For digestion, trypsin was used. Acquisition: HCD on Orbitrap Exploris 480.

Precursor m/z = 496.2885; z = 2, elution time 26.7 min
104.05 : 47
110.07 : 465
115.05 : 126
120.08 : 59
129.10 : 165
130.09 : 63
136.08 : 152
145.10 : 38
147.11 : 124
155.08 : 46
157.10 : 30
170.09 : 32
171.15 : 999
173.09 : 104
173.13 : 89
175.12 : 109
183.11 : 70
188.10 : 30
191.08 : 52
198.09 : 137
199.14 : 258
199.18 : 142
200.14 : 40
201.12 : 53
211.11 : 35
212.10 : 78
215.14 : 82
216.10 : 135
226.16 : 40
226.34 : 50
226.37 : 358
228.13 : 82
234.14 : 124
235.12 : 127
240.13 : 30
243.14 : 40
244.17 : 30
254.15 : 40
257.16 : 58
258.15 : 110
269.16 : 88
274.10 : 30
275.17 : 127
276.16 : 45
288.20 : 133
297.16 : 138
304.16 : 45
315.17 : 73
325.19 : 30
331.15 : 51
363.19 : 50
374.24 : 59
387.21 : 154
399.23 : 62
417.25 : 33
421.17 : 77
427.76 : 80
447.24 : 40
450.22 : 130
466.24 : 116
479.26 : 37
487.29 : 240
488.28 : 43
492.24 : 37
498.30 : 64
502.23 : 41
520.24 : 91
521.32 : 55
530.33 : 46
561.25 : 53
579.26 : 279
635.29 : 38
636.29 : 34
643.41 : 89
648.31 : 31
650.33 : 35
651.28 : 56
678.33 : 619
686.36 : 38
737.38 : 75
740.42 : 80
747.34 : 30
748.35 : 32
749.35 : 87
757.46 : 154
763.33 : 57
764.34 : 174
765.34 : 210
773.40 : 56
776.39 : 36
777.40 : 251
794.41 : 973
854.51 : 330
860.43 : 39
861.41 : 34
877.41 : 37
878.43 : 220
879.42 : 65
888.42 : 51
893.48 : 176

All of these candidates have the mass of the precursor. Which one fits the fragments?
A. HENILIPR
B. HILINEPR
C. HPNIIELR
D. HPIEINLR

Candidate C.

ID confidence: 0.99
Annotated peaks:
* 110.07 = imm. H
* 175.12 = y(1)
* 235.12 = b(2)
* 288.20 = y(2)
* 331.15 = b(3)-H2O
* 399.23 = y(3)-H2O
* 417.25 = y(3)
* 427.76 = y(7) 2+
* 487.29 = precursor-H2O 2+
* 530.33 = y(4)
* 643.41 = y(5)
* 686.36 = b(6)-H2O
* 740.42 = y(6)-NH3
* 757.46 = y(6)
* 854.51 = y(7)